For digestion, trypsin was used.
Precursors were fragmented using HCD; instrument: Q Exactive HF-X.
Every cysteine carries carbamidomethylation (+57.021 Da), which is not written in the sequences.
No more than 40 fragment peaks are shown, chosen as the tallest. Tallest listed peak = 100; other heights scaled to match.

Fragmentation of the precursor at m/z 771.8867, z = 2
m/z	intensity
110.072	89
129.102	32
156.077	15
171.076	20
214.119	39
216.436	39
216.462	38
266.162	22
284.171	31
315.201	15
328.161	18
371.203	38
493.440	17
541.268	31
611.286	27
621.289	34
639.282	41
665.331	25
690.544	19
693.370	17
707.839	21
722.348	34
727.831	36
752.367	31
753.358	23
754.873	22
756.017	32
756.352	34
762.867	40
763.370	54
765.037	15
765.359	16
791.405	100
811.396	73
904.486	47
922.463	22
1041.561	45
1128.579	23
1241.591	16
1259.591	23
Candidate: VNNSSHIGLSYSHK
ID confidence: 99%
PTMs: none
Molecular formula: C66H103N21O22
Theoretical neutral mass: 1541.7587 Da
Error: +0.1 ppm
Intensity explained: 63%
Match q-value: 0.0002
Order not shown by the fragments: G8-L9, S10-Y11, H13-K14
Ion assignments:
* 110.072 = imm. H
* 129.102 = y1-18
* 214.119 = b2
* 266.162 = y2-18
* 284.171 = y2
* 328.161 = b3
* 371.203 = y3
* 611.286 = a6
* 621.289 = y5
* 639.282 = b6
* 665.331 = y12^2+
* 722.348 = y13^2+
* 752.367 = b7
* 762.867 = precursor-18^2+
* 763.370 = precursor-17^2+
* 791.405 = y7
* 904.486 = y8
* 922.463 = b9
* 1041.561 = y9
* 1128.579 = y10
* 1241.591 = b12-18
* 1259.591 = b12